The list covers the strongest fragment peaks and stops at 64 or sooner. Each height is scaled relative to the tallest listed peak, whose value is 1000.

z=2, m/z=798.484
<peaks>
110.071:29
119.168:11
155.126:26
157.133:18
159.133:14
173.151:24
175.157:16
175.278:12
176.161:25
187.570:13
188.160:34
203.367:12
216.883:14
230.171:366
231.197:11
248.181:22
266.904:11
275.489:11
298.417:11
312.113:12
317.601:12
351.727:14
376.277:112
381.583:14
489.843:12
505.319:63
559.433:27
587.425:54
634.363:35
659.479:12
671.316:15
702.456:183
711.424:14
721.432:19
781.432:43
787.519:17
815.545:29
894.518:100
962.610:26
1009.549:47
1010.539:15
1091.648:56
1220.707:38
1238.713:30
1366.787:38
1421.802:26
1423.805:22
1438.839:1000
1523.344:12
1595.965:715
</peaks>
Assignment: [TMT6plex]-K[TMT6plex]DLFEEK[TMT6plex], 50%; alternatively [TMT6plex]-K[TMT6plex]DIFEEK[TMT6plex], 50%
Observed mass: 1594.953 Da
Fragment ions (best match):
  1595.965 p
  230.171 intact tag
  702.456 b2
  376.277 y1
  894.518 y5
  505.319 y2
  1091.648 b5
  587.425 b1
  1009.549 y6
  781.432 y4
  1220.707 b6
  634.363 y3
  815.545 b3
  559.433 a1
  962.610 b4

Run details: The sample was sourced from Mus musculus. Recorded for this sample: material: brain myelin; mixed conditions: wild type and FA2H knockout at 6, 13 and 17 months. Digestion protease: trypsin. Data acquired on LTQ Orbitrap Velos. Multiply charged fragments may be listed at their singly charged m/z, since the data were charge-deconvoluted.